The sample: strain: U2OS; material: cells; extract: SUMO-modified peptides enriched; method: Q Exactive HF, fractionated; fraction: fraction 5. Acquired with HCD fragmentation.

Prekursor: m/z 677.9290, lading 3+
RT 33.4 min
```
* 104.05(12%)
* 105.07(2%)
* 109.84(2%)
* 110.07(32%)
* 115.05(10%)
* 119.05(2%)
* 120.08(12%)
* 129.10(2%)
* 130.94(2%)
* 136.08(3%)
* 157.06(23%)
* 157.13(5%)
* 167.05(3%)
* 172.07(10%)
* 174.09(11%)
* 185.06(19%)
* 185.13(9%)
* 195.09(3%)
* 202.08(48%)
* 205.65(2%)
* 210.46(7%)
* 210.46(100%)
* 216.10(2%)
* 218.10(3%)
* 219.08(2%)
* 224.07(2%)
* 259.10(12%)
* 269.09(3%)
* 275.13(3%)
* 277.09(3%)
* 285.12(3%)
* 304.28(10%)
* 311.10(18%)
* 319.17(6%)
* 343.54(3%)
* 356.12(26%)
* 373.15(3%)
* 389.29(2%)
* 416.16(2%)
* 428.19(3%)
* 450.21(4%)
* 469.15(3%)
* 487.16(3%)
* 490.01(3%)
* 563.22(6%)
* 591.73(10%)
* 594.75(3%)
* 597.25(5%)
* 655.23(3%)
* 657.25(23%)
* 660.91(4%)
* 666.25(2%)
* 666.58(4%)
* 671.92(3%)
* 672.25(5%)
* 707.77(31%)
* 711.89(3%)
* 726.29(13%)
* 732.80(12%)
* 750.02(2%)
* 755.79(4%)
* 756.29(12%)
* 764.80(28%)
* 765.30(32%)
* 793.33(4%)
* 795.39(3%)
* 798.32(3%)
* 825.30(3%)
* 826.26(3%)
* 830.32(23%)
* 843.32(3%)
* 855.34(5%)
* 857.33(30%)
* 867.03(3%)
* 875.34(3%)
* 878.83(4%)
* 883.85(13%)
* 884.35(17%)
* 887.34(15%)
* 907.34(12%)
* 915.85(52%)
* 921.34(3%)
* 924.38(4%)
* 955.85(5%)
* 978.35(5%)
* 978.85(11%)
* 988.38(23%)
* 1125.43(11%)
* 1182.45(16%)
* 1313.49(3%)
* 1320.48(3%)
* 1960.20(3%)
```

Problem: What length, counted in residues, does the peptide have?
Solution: Number of residues: 18.

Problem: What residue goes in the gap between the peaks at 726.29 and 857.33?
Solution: Subtraction gives 131.04, which matches the residue mass of methionine (M) (131.04).

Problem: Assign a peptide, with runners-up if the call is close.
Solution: SNGNMNTMGHMMEM(ox)MGSR
Estimated confidence: very likely

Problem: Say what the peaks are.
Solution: 319.17 (y3); 450.21 (y4); 597.25 (y5); 726.29 (y6); 857.33 (y7); 988.38 (y8); 1125.43 (y9); 563.22 (y9^2); 1182.45 (y10); 591.73 (y10^2); 1313.49 (y11); 657.25 (y11^2); 707.77 (y12^2); 764.80 (y13^2); 830.32 (y14^2); 887.34 (y15^2); 915.85 (y16^2); 202.08 (b2); 259.10 (b3); 373.15 (b4); 907.34 (b9); 793.33 (y7-CH4SO); 924.38 (y8-CH4SO); 732.80 (y13-CH4SO^2); 755.79 (y13-H2O^2); 756.29 (y13-NH3^2); 798.32 (y14-CH4SO^2); 855.34 (y15-CH4SO^2); 878.83 (y15-NH3^2); 883.85 (y16-CH4SO^2); 185.06 (b2-NH3); 356.12 (b4-NH3); 487.16 (b5-NH3); 174.09 (a2); 671.92 (precursor-H2O^3); 672.25 (precursor-NH3^3); 172.07 (NG internal); 195.09 (GH internal); 216.10 (NT internal); 277.09 (EM(ox) internal); 104.05 (imm(M)); 110.07 (imm(H)); 765.30 (y13^2 isotope); 884.35 (y16-CH4SO^2 isotope)

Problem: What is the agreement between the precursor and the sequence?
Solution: Calculated m/z 677.9259 implies an error of +4.6 ppm.

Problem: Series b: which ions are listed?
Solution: b2, b3, b4 and b9.